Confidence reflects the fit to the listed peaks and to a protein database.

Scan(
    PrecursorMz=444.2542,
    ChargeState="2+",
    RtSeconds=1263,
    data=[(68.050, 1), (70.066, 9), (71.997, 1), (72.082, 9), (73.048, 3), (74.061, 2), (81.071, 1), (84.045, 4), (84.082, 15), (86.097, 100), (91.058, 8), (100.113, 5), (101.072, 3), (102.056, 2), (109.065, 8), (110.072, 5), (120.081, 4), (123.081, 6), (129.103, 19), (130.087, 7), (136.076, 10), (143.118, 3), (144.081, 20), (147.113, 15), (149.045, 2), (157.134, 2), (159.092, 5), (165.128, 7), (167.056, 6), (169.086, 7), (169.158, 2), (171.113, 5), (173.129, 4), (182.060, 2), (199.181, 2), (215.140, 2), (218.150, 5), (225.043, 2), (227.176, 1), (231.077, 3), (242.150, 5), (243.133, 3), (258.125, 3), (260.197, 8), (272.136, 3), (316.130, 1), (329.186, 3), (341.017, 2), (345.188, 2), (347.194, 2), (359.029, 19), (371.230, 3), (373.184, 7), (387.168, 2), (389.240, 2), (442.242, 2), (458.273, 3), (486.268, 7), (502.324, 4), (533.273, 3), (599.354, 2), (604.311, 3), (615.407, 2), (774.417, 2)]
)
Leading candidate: LGLAWEAK (very high, 99%)
PTMs: none | Chemical formula: C42H66N10O11 | Precursor error: +2.9 ppm | Protein: Uncharacterized protein (NITMOv2_0210, A0A0K2G711) | Protein's organism: Nitrospira moscoviensis | Measured neutral mass: 886.494 Da | Residues whose order the peaks leave open: none
Peak assignments:
imm(E-H2O) 84.045
imm(K-NH3) 84.082
imm(L/I) 86.097
imm(E) 102.056
y1-H2O 129.103
y1-NH3 130.087
a2 143.118
y1 147.113
imm(W) 159.092
b2 171.113
y2 218.150
int GLA 242.150
y3-H2O 329.186
y3 347.194
int AWE 387.168
y4 533.273
y5 604.311
y7 774.417

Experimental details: The sample was sourced from Nitrospira moscoviensis. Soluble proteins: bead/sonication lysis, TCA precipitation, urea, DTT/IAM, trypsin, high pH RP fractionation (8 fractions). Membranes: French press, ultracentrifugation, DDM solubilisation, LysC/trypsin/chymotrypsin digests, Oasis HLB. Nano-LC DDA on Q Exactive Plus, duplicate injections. Enzyme used for proteolysis: trypsin.